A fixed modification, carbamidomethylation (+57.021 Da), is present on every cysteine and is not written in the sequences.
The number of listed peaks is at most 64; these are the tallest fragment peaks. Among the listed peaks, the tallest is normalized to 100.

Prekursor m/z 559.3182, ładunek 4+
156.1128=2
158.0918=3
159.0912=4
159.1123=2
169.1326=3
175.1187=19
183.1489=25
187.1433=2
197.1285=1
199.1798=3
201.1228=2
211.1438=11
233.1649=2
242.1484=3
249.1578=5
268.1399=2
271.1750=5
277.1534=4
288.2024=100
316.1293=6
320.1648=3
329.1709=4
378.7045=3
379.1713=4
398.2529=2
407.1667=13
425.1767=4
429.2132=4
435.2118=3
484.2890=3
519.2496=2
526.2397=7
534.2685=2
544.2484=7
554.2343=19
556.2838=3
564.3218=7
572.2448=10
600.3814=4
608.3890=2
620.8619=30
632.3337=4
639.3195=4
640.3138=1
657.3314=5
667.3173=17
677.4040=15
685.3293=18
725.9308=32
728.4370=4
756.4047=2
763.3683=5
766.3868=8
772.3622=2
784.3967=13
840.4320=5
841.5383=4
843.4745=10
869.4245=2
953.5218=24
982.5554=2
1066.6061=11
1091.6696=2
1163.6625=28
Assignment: EGTHFLVPIIQRPVIMDIR (confidence 0.50); else EGTHFIVPIIQRPVIMDIR (confidence 0.50)
These differ only by I and L, which have the same mass.
Precursor neutral mass: 2233.244 Da
Labelled peaks (first sequence): {"y1": 175.12, "y2": 288.20, "y4": 534.27, "y7": 843.47, "y9++": 564.32, "y10++": 620.86, "y11++": 677.40, "y12++": 725.93, "y12+++": 484.29, "b4": 425.18, "b5": 572.24, "b6": 685.33, "b7": 784.40, "y1-NH3": 158.09, "y2-NH3": 271.18, "y8-NH3": 982.56, "b4-H2O": 407.17, "b5-H2O": 554.23, "b6-H2O": 667.32, "b7-H2O": 766.39, "a5": 544.25, "a6": 657.33, "a7": 756.40, "internal-VP-CO": 169.13, "internal-PI-CO": 183.15, "internal-VP": 197.13, "internal-PI": 211.14, "internal-IQ": 242.15, "internal-IQR": 398.25, "internal-PIIQR": 608.39}

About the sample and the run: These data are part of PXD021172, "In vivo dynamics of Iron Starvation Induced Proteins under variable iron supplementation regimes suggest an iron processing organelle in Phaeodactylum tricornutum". Sample species: Phaeodactylum tricornutum. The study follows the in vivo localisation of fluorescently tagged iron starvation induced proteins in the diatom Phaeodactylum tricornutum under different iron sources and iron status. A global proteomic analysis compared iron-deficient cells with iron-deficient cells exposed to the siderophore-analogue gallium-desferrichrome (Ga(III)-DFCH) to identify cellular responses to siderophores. Sample conditions: material: cells. For digestion, trypsin was used. Analysis was carried out on Q Exactive Plus.